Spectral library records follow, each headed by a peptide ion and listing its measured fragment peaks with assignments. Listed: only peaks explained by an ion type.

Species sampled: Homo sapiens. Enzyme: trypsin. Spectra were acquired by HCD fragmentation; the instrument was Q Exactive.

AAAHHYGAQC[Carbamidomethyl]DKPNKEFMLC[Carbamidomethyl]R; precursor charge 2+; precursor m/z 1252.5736
110.071 17 immonium H
175.119 18 y1
275.125 5 internal HH
301.129 4 internal HY
323.182 19 a4
335.149 10 y2
346.161 2 internal AHH
351.177 35 b4
448.232 9 y3
460.240 45 a5
470.225 3 b5-H2O
488.235 64 b5
579.273 10 y4
623.303 21 a6
633.288 4 b6-H2O
651.298 56 b6
708.319 15 b7
726.340 29 y5
751.361 5 a8
779.356 24 b8
855.383 16 y6
907.414 20 b9
927.425 6 y15++
983.478 7 y7
1008.954 16 y16++
1067.446 6 b10
1068.976 9 y17-NH3++
1077.484 78 y17++
1080.499 3 y8-NH3
1137.506 6 y18-NH3++
1146.014 31 y18++
1177.548 4 y9-NH3
1181.533 18 y19++
1182.469 80 b11
1194.573 67 y9
1217.056 4 y20++
1243.565 30 p-H2O++
1244.061 83 p-NH3++
1305.644 6 y10-NH3
1310.567 36 b12
1322.668 100 y10
1437.694 10 y11
1521.660 4 b14
1597.725 14 y12
1649.755 5 b15
1708.765 4 y13-NH3
1725.782 9 y13
1760.782 3 b16-H2O
1778.801 6 b16
1796.824 7 y14
1836.817 4 y15-NH3
1853.843 36 y15
1999.880 4 y16-NH3
2016.909 26 y16
2153.971 6 y17
Confidence: very strong

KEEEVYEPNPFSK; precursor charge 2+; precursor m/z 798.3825
101.107 8 a1
129.102 77 y1-H2O
130.086 8 y1-NH3
136.075 5 immonium Y
147.113 19 y1
212.103 19 internal PN
216.134 9 y2-H2O
217.133 13 internal PF-CO
234.145 36 y2
240.134 32 b2-H2O
241.082 4 internal EE-H2O
241.118 5 b2-NH3
245.128 7 internal PF
258.145 15 b2
259.092 7 internal EE
293.113 5 internal YE
332.160 10 internal PFS
341.145 4 internal EPN
358.160 6 internal EEV
369.176 12 b3-H2O
370.124 4 internal EEE-H2O
381.213 9 y3
387.187 12 b3
388.133 6 internal EEE
456.224 6 internal PNPF
460.256 5 y4-H2O
478.265 77 y4
498.219 7 b4-H2O
499.200 6 b4-NH3
516.229 10 b4
559.754 3 b9++
575.283 5 y5-NH3
587.302 16 a5
592.311 7 y5
597.287 7 b5-H2O
615.297 26 b5
671.352 5 y6-H2O
672.335 8 y6-NH3
689.360 100 y6
750.366 4 a6
760.350 4 b6-H2O
778.360 14 b6
789.376 5 p-H2O++
789.870 10 p-NH3++
818.402 22 y7
879.408 4 a7
889.391 6 b7-H2O
907.403 45 b7
981.465 66 y8
1080.532 28 y9
1100.491 4 b9-H2O
1101.473 8 b9-NH3
1118.496 50 b9
1191.569 4 y10-H2O
1209.578 20 y10
1338.619 32 y11
1362.626 6 b11
1449.652 6 b12
1450.656 8 b12 isotope
1467.660 22 y12
Confidence: very strong

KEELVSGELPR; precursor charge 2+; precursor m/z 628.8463
101.108 7 a1
175.119 6 y1
185.165 4 internal LV-CO
213.159 2 internal LV
215.139 2 internal EL-CO
230.149 2 a2
240.134 27 b2-H2O
241.118 7 b2-NH3
243.133 3 internal EL
255.145 13 y2-NH3
258.145 15 b2
259.092 3 internal EE
272.171 11 y2
342.202 3 internal ELV
354.165 2 internal EEL-H2O
357.212 2 internal LVSG
368.228 2 y3-NH3
369.176 9 b3-H2O
370.160 7 b3-NH3
372.176 5 internal EEL
385.255 13 y3
387.187 14 b3
471.243 1 internal EELV
472.276 8 a4
482.261 3 b4-H2O
483.243 5 b4-NH3
500.270 12 b4
514.298 2 y4
571.314 17 y5
581.329 2 b5-H2O
582.310 2 b5-NH3
599.339 12 b5
619.840 6 p-H2O++
620.332 18 p-NH3++
658.350 100 y6
686.374 3 b6
757.418 75 y7
870.502 53 y8
872.435 5 b8
981.536 7 y9-H2O
985.518 5 b9
999.544 88 y9
1110.578 8 y10-H2O
1128.587 81 y10
Confidence: very strong